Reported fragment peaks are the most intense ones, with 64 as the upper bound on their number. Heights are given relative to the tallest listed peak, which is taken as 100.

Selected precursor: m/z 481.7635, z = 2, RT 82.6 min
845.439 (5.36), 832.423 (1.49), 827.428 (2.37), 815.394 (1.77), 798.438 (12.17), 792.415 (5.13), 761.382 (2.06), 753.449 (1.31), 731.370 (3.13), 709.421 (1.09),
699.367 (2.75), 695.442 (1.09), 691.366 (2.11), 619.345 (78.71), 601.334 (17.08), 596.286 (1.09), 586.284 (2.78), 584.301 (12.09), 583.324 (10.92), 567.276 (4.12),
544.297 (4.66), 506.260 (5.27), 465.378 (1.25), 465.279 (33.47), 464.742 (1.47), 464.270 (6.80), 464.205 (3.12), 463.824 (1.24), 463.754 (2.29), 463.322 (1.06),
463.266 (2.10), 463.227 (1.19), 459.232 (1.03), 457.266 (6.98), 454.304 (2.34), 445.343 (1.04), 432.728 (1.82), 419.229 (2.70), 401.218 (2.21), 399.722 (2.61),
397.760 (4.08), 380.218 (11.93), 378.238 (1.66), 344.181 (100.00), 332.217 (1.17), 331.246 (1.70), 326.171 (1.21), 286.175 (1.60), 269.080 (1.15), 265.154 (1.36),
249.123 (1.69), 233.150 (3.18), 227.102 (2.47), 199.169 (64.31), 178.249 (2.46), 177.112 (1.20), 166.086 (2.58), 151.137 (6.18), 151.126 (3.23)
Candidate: TIFGSIPDI
Match confidence: 90%
Alternatives: none in contention
Chemical formula: C45H71N9O14
Mass error: +0.4 ppm
Explained intensity: 47%
Bond coverage: 3 of 8
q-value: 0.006
Residues the ladder does not order: T1-G4, P7-I9
Identified fragments: y3-H2O 326.171, y3 344.181, b4-H2O 401.218, b4 419.229, y4 457.266, b5 506.260, y5 544.297, b6-H2O 601.334, b6 619.345
Probably co-isolated: ALDNGLFTL (2+, m/z 482.26): y2 233.150, y3 380.218, b6 584.301, b7 731.370, b8 832.423

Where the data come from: Sample from Homo sapiens. The peptides were measured without protease digestion. For these spectra the fragmentation method was CID.